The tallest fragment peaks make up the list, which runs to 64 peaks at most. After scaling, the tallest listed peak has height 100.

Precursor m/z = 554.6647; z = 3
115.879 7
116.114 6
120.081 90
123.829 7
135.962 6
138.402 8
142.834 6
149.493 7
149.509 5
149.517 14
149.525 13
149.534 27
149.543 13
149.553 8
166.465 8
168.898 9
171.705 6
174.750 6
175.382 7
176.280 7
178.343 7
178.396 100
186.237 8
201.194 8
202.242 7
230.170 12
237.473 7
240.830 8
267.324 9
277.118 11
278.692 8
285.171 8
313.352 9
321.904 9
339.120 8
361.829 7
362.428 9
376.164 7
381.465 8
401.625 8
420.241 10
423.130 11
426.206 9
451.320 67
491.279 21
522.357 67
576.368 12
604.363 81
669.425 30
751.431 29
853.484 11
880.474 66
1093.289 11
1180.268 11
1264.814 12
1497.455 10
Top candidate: [TMTpro]-DAIFELFAK[TMTpro]
Posterior probability: 99%
Monoisotopic mass: 1660.9685 Da | Explained intensity: 50% | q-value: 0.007 | Protein: Nuclear localization sequence-binding protein (NSR1, P27476) | Species: Saccharomyces cerevisiae | Order taken from the database: none
Interpreted peaks:
120.08: Imm-F
277.12: internal-FE
420.24: b1
451.32: y1
491.28: b2
522.36: y2
576.37: a3
604.36: b3
669.43: y3
751.43: b4
880.47: b5

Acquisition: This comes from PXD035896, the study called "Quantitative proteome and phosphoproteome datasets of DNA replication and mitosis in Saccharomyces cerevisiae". Sample from Saccharomyces cerevisiae. Conditions of this sample: strain: W303; material: cells; genotype: wild type; medium: YEPD (yeast extract, peptone, glucose); method: TMT isobaric labelling. Digestion was done with trypsin. Fragmentation: HCD.